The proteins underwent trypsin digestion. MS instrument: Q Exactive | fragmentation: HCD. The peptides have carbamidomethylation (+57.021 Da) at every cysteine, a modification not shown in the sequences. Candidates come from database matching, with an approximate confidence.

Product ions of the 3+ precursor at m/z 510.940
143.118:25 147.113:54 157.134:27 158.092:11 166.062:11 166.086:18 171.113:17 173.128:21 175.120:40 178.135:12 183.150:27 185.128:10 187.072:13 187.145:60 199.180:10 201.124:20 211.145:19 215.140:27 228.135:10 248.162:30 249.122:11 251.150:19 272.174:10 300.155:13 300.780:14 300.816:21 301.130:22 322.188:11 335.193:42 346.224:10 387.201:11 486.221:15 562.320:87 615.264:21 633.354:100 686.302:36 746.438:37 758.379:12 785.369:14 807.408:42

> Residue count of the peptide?
It has 16 residues.

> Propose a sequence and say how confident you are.
LGEDAEAVLAGAVSTK
Probability correct: 99%

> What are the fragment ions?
{"y_7": 633.354, "y_6": 562.320, "y_1": 147.113, "y_3": 335.193, "y_8": 746.438, "b_7": 686.302, "y_2": 248.162, "int. LA-CO": 157.134, "a_2": 143.118, "b_6": 615.264, "b_2": 171.113, "b_5": 486.221, "b_8": 785.369, "int. GE": 187.072, "b_3": 300.155, "int. LA": 185.128, "int. GAV": 228.135}

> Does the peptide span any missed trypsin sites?
None present.

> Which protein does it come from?
Mitochondrial coenzyme A transporter SLC25A42 (Slc25a42, P0C546), residues 12 to 27.

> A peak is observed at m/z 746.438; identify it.
m/z 746.438: y_8, the last 8 residues (LAGAVSTK), charge 1+.